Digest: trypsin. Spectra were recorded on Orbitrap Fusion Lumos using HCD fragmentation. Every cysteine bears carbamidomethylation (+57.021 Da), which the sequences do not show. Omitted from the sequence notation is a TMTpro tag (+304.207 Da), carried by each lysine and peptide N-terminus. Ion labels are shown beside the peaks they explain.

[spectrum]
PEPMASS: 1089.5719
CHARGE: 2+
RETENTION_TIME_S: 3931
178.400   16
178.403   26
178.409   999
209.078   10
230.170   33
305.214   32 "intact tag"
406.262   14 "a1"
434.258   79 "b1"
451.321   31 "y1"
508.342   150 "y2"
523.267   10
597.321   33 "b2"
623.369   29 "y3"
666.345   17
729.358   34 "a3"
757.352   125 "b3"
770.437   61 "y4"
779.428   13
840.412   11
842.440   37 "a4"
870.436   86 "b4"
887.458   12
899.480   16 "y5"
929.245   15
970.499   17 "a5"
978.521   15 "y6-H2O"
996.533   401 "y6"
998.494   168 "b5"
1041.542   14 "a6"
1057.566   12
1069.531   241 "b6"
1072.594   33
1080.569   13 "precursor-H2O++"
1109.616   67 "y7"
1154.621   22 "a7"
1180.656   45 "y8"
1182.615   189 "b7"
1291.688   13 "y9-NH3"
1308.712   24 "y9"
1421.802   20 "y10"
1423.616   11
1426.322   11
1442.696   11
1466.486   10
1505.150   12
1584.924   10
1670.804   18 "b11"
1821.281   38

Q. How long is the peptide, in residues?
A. The peptide is 13 residues long.

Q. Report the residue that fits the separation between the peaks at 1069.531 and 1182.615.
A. Measured gap 113.084 versus residue mass 113.084: a match to leucine or isoleucine (L/I).

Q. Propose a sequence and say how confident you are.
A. {"EYCIQALPEFDGK": 0.99}